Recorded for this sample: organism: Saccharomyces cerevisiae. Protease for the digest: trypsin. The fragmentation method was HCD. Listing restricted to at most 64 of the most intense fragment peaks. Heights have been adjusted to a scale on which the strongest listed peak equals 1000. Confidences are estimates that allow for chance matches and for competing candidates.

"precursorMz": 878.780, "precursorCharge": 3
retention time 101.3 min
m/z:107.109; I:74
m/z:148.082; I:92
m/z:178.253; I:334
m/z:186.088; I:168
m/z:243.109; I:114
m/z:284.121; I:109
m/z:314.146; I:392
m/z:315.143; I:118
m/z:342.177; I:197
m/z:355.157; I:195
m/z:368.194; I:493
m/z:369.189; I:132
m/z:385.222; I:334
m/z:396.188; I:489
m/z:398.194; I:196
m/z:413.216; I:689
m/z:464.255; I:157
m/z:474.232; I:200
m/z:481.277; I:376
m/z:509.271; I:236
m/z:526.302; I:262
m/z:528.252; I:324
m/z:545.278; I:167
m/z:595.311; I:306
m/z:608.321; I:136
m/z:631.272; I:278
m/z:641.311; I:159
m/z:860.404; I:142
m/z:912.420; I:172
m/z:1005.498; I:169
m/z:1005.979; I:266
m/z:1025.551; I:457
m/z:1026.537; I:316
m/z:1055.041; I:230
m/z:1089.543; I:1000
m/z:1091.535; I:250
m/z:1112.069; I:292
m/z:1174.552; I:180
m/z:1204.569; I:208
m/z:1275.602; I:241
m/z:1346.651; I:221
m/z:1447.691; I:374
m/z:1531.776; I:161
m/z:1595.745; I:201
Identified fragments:
528.252,y4
1089.543,y9
545.278,y9(2+)
1204.569,y10
1275.602,y11
1346.651,y12
1447.691,y13
1005.498,y19(2+)
314.146,b4
413.216,b5
526.302,b6
464.255,y4-CH4SO
1025.551,y9-CH4SO
396.188,b5-NH3
509.271,b6-NH3
385.222,a5
186.088,AN internal
243.109,GAN internal
342.177,GANV internal
Putative peptide: AGANVIVAGTSVFTAADPHDVISFM(ox)K (probable)
Bond coverage: 10 of 25